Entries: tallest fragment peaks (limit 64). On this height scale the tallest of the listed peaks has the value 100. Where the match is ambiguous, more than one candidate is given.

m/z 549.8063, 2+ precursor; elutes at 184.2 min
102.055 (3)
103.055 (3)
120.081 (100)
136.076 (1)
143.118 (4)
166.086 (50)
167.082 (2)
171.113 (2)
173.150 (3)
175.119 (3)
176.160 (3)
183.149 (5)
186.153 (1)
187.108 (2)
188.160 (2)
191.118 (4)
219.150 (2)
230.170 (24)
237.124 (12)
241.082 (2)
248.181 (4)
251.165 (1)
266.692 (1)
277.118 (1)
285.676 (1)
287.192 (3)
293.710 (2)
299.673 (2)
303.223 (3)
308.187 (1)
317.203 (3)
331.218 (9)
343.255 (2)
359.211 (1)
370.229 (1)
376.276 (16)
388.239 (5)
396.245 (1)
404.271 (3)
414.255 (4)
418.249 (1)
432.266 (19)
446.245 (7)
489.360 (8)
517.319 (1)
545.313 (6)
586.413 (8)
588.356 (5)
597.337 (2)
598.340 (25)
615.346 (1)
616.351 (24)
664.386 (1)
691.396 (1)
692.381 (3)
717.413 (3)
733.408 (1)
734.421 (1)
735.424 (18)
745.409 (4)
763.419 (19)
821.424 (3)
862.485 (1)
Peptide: (tmt)-TTPSFVAF
Posterior probability: 0.99
Modifications: a TMT 6/10/11-plex tag on the N-terminus
Molecular formula: C50[13C]4H80N9[15N]O14
Calculated monoisotopic mass: 1097.5960 Da
Matched intensity: 71%
Bond coverage: 6 of 7
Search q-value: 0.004
Termini: one end was not made by the enzyme
Explained peaks: 166.09 (y1), 237.12 (y2), 331.22 (b1), 432.27 (b2), 616.35 (b4), 763.42 (b5), 862.49 (b6), 414.26 (b2-H2O), 598.34 (b4-H2O), 745.41 (b5-H2O), 303.22 (a1), 404.27 (a2), 588.36 (a4), 735.42 (a5), 143.12 (internal VA-CO), 171.11 (internal VA), 120.08 (F immonium), 230.17 (tag ion)

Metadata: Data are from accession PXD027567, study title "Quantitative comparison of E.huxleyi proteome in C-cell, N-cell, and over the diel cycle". The sample derives from Emiliania huxleyi. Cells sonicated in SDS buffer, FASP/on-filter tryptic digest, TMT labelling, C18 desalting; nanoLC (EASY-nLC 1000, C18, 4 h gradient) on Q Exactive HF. Cleavage enzyme: trypsin. Mass spectrometer Q Exactive HF, fragmentation HCD.